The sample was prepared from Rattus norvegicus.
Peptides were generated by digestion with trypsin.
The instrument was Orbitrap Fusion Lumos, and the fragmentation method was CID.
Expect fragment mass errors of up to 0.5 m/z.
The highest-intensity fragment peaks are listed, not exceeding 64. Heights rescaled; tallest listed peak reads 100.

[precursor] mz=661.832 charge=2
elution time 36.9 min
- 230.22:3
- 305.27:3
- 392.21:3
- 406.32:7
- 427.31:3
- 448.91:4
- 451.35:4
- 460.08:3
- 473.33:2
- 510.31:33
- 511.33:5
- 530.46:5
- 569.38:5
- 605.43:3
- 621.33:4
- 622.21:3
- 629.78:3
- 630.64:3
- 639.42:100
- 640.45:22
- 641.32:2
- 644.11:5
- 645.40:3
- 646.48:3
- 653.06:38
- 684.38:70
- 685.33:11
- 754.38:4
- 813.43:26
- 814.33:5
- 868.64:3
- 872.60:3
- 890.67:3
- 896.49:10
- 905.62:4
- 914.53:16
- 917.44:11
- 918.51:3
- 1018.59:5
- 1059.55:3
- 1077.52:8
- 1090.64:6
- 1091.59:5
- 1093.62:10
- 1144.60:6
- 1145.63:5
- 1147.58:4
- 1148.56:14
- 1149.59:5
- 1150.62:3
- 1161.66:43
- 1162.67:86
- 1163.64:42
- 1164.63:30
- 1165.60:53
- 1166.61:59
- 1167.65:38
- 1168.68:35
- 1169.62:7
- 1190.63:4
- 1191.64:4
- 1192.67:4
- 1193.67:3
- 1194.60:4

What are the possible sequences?
[+304.2071]-TYDETYAR, probability 0.99

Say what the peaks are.
y3-NH3 = 392.21, b1 = 406.32, y4 = 510.31, y4 isotope = 511.33, b2 = 569.38, y5-H2O = 621.33, y5 = 639.42, y5 isotope = 640.45, precursor-H2O²⁺ = 653.06, b3 = 684.38, b3 isotope = 685.33, y6 = 754.38, b4 = 813.43, b4 isotope = 814.33, b5-H2O = 896.49, b5 = 914.53, y7 = 917.44, y7 isotope = 918.51, b6-H2O = 1059.55, b6 = 1077.52, b7 = 1148.56, b7 isotope = 1149.59